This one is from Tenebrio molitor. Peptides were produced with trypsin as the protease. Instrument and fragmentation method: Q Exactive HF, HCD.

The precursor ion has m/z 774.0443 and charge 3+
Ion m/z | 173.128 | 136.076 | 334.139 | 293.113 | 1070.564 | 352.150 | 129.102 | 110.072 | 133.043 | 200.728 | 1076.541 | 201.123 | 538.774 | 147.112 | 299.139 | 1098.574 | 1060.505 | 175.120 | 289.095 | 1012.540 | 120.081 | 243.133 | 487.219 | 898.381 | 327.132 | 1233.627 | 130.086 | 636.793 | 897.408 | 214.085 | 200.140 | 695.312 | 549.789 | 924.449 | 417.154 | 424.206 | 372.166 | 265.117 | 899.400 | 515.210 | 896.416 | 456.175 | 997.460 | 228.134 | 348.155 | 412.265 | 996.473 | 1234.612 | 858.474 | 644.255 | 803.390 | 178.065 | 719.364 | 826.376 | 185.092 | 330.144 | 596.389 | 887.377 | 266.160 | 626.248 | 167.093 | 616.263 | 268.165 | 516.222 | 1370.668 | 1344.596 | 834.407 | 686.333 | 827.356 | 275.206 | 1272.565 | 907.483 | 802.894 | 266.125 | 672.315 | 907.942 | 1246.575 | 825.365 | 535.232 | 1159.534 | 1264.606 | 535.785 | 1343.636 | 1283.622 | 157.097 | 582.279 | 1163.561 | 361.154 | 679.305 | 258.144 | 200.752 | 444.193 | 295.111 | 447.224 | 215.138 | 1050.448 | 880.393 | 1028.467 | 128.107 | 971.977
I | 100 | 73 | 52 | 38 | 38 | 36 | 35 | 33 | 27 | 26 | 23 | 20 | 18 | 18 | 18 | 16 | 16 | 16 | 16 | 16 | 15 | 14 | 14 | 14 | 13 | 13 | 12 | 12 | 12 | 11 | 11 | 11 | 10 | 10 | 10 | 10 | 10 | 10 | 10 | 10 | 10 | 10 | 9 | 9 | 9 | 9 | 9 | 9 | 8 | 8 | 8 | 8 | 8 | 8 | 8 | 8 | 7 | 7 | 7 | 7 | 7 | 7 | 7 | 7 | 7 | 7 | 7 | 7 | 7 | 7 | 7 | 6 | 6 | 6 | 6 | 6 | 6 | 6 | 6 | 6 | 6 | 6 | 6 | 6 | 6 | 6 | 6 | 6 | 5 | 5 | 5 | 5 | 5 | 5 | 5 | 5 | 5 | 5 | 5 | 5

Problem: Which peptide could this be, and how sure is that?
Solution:
1. TVC[Carbamidomethyl]QQVYAHYPDFDLAHKK [very strong]

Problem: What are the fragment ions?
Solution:
110.072  Imm-H
120.081  Imm-F
129.102  y1-18
130.086  y1-17
133.043  Imm-C(cam)
136.076  Imm-Y
147.112  y1
173.128  a2
201.123  b2
275.206  y2
361.154  b3
372.166  internal-YAH
412.265  y3
417.154  internal-C[Carbamidomethyl]QQ
447.224  internal-FDLA
516.222  internal-VC[Carbamidomethyl]QQ
535.232  internal-YAHY
535.785  y9^2+
596.389  y5
802.894  y13^2+
803.390  y13^2+ M+1
858.474  y7
907.942  y15-17^2+
971.977  y16-17^2+
1060.505  y17^2+
1070.564  y9
1233.627  y10
1370.668  y11

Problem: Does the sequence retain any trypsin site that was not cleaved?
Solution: missed=1; after K18.

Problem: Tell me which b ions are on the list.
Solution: b2 and b3.

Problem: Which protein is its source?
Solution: Moesin/ezrin/radixin homolog 1 (GEV33_008956, A0A8J6LA58), residues 477 to 495.